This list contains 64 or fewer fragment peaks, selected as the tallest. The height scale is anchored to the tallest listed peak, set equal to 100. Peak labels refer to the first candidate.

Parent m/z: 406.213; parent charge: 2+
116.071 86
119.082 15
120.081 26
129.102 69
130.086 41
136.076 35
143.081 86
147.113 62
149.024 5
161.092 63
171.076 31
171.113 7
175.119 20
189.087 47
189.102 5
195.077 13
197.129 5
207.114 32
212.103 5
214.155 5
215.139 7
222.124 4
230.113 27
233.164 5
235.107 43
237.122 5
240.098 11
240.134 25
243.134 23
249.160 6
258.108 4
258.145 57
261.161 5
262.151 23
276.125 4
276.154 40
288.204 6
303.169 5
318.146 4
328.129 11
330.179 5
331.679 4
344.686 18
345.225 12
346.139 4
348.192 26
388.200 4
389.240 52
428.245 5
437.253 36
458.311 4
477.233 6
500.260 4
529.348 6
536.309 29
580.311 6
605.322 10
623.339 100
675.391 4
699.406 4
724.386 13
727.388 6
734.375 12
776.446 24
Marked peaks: [(147.11, "y1"), (276.15, "y2"), (389.24, "y3"), (536.31, "y4"), (623.34, "y5"), (724.39, "y6"), (189.09, "b2"), (129.10, "y1-H2O"), (130.09, "y1-NH3"), (258.15, "y2-H2O"), (303.17, "y5-H2O++"), (171.08, "b2-H2O"), (258.11, "b3-H2O"), (161.09, "a2"), (207.11, "SF-CO internal"), (215.14, "LE-CO internal"), (233.16, "FL-CO internal"), (235.11, "SF internal"), (243.13, "LE internal"), (261.16, "FL internal"), (330.18, "SFL-H2O internal"), (348.19, "SFL internal"), (477.23, "SFLE internal"), (120.08, "imm(F)")]
Sequences that fit:
  STSFLEK	firm, 99%
Mods: none | Theoretical neutral mass: 810.4123 Da | Cleavages seen: 6 of 6 | Precursor neutral mass: 810.411 Da

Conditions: Organism of origin: Homo sapiens. Fragmentation method: HCD.